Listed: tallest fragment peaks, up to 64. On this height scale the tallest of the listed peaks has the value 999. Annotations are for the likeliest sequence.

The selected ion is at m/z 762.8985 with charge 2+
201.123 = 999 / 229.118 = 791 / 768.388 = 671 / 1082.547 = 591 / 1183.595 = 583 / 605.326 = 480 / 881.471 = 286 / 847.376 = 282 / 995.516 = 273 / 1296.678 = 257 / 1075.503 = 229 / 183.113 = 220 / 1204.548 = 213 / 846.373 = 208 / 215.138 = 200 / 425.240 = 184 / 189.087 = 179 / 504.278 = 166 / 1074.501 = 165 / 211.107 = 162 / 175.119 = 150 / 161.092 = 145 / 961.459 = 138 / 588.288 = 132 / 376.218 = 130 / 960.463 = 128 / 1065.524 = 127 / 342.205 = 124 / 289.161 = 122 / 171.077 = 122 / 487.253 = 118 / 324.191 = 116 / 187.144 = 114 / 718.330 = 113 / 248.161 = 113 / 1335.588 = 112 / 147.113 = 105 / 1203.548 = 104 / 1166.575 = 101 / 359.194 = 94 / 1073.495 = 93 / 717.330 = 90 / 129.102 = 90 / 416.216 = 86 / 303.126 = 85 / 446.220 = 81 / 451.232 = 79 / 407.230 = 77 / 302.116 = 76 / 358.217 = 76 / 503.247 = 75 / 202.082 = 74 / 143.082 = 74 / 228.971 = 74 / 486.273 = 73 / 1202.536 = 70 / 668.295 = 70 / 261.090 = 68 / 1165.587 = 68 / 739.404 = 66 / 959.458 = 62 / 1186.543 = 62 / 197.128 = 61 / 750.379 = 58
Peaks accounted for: 147.113 (y1 +K) | 248.161 (y2 +T) | 376.218 (y3 +Q) | 504.278 (y4 +Q) | 605.326 (y5 +T) | 768.388 (y6 +Y) | 881.471 (y7 +L) | 995.516 (y8 +N) | 1082.547 (y9 +S) | 1183.595 (y10 +T) | 1296.678 (y11 +L) | 229.118 (b2 +EV) | 342.205 (b3 +L) | 129.102 (y1-H2O) | 359.194 (y3-NH3) | 487.253 (y4-NH3) | 750.379 (y6-H2O) | 1065.524 (y9-NH3) | 1165.587 (y10-H2O) | 1166.575 (y10-NH3) | 211.107 (b2-H2O) | 324.191 (b3-H2O) | 425.240 (b4-H2O) | 739.404 (b7-H2O) | 201.123 (a2) | 161.092 (TS-CO internal) | 171.077 (TS-H2O internal) | 187.144 (LT-CO internal) | 189.087 (TS internal) | 197.128 (LT-H2O internal) | 202.082 (SN internal) | 215.138 (LT internal) | 416.216 (LTSN internal)
Best match: EVLTSNLYTQQTK (prob. 99%)
Mods: none | Elemental formula: C66H109N17O24 | Calculated monoisotopic mass: 1523.7831 Da | Mass error: -0.5 ppm | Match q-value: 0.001 | Residues the ladder does not order: E1-V2

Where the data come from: The sample: organism: Metallosphaera javensis; material: whole cells; treatment: none (host monoculture). The protease here was trypsin. Fragmentation: HCD; instrument: Orbitrap Exploris 480.